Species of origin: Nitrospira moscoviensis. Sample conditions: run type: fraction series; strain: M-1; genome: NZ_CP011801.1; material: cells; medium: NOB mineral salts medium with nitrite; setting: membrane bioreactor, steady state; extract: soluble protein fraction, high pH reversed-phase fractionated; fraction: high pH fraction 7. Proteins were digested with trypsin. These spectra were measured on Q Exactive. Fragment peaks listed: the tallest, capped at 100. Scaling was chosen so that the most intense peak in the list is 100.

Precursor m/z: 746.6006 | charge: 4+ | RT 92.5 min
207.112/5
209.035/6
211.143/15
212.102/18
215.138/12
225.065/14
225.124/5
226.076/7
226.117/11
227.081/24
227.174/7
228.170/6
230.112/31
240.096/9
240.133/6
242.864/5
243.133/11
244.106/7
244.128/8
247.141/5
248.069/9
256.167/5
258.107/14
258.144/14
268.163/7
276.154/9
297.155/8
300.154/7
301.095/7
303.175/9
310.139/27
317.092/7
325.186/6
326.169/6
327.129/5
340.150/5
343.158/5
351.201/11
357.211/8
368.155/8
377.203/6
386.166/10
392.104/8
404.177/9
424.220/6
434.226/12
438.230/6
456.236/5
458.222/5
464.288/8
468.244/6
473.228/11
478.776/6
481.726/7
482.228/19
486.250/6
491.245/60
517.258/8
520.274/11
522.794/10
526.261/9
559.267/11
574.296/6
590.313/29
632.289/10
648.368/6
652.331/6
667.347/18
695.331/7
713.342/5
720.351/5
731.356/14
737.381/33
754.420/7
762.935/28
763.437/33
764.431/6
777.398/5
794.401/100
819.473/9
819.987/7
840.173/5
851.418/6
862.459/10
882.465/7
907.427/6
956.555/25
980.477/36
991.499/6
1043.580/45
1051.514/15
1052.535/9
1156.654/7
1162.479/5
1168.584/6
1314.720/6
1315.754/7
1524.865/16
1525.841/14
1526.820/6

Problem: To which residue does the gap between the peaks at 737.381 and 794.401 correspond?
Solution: The gap amounts to 57.020; the matching residue is glycine (G) at residue mass 57.021.

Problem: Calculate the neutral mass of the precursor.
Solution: Subtract 1.00728 from the m/z and multiply the result by 4: 2982.373 Da.

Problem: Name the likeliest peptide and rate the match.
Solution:
- SSTQLDVKPPDPLFSC(cam)C(cam)AWGFVGGTEK: almost certain, 99%

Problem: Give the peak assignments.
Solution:
| m/z | ion |
|---|---|
| 258.107 | b_3-H2O |
| 258.144 | y_2-H2O |
| 276.154 | y_2 |
| 310.139 | internal PPD |
| 326.169 | internal DPL |
| 377.203 | y_3 |
| 386.166 | b_4-H2O |
| 392.104 | internal C(cam)C(cam)A |
| 404.177 | b_4 |
| 434.226 | y_4 |
| 438.230 | internal KPPD |
| 458.222 | internal TQLD |
| 473.228 | y_5-H2O |
| 482.228 | y_9-NH3++ |
| 491.245 | y_5 |
| 517.258 | b_5 |
| 520.274 | internal PPDPL |
| 526.261 | y_10++ |
| 590.313 | y_6 |
| 632.289 | b_6 |
| 667.347 | internal PPDPLF |
| 713.342 | b_7-H2O |
| 720.351 | y_7-NH3 |
| 731.356 | b_7 |
| 737.381 | y_7 |
| 794.401 | y_8 |
| 980.477 | y_9 |
| 1051.514 | y_10 |
| 1168.584 | b_11 |

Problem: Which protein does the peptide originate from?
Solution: Uncharacterized protein (NITMOv2_4476, A0A0K2GIT2), residues 90 to 116.

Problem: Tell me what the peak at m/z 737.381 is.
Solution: Ion: y_7. m/z: 737.381. Corresponds to the last 7 residues (FVGGTEK), charge 1+.

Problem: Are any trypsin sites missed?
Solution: No.